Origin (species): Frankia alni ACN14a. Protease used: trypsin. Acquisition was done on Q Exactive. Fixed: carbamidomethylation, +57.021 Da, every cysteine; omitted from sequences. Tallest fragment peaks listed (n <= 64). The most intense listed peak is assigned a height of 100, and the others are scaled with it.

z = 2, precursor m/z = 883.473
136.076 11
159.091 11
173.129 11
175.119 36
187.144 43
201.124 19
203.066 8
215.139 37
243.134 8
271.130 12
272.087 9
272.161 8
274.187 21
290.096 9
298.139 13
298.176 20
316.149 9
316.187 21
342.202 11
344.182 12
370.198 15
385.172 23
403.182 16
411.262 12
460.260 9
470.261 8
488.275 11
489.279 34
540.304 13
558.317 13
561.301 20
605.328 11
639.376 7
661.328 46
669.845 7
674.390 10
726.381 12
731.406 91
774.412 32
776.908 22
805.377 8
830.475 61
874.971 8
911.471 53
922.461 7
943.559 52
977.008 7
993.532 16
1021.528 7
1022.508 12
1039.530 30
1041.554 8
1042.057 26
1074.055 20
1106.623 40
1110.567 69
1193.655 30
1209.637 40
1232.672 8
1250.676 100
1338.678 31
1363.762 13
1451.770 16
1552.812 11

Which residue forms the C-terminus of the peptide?
R, that is, arginine.

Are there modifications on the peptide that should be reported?
Nope.

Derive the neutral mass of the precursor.
A neutral mass of 1764.931 Da follows from (m/z − 1.00728) × 2.

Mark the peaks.
y1 +R	175.119
y2 +V	274.187
y5 +TGE	561.301
y6 +L	674.390
y7 +G	731.406
y8 +V	830.475
y9 +L	943.559
y10 +Y	1106.623
y11 +S	1193.655
y12 +G	1250.676
y13 +L	1363.762
b2 +LS	201.124
b3 +D	316.149
b4 +S	403.182
y12-18	1232.672
y15-18^2+	774.412
b3-18	298.139
b4-18	385.172
b8-18	805.377
a2	173.129
internal-LT-28	187.144
internal-SD	203.066
internal-LT	215.139
internal-SDS-18	272.087
internal-GLT	272.161
internal-SDS	290.096
imm. Y	136.076

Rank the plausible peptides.
LSDSLGSYLVGLTGEVR
Conf.: very high, 99%

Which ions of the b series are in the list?
b2, b3 and b4.

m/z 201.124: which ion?
Ion b2 is the peak at m/z 201.124: the first 2 residues (LS), charge 1+.

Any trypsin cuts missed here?
None present.